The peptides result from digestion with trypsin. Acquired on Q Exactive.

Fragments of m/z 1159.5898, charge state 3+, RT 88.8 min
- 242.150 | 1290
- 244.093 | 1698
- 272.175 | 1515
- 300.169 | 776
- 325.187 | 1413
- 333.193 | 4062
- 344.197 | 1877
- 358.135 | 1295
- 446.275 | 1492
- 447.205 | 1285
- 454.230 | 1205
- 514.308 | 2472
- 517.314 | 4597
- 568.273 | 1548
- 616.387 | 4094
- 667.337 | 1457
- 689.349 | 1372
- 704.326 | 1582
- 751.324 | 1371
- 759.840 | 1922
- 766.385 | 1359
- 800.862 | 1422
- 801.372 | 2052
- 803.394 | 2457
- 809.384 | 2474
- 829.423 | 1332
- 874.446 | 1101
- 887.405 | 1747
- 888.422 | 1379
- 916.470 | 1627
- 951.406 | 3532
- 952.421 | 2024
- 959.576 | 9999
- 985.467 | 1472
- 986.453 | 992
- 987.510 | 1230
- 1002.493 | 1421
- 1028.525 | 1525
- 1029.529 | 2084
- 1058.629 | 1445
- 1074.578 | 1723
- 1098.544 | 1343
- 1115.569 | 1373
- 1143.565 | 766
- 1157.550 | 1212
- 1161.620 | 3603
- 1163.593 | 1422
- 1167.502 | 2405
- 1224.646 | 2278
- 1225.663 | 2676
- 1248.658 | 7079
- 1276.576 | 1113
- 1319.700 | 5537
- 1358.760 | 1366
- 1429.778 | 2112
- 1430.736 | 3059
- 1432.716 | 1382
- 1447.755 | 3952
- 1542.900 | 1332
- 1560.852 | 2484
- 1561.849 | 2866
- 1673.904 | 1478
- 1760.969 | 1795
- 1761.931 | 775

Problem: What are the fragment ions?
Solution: 242.15 internal LQ, 244.09 internal NE, 272.18 a2, 300.17 b2, 325.19 internal PLN, 333.19 y2, 344.20 internal PFV, 358.14 internal NEN, 446.28 y3, 447.21 b3, 454.23 internal PLNE, 517.31 y4, 568.27 internal PLNEN, 616.39 y5, 667.34 internal PLNENV, 689.35 b5, 751.32 b12-17(2+), 759.84 b12(2+), 800.86 b13-17(2+), 809.38 b13(2+), 887.41 b7-64, 951.41 b7, 959.58 y8, 1074.58 y9, 1161.62 y10, 1248.66 y11, 1319.70 y12, 1430.74 y13-17, 1447.76 y13, 1560.85 y14, 1561.85 y14 iso1, 1673.90 y15, 1760.97 y16

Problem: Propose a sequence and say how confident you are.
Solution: {"WLM(ox)KNM(ox)DPLNENVVSLLQASSDPFVVAIWK": "99%"}

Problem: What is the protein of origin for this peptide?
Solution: Myosin motor domain-containing protein (DPMN_026642, A0A9D4RDQ0), residues 488 to 517.

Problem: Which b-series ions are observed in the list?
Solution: b2, b3, b5, b7, b12 and b13.

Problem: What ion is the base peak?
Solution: The ion y8 gives the peak at m/z 959.576; it corresponds to the last 8 residues (PFVVAIWK), charge 1+.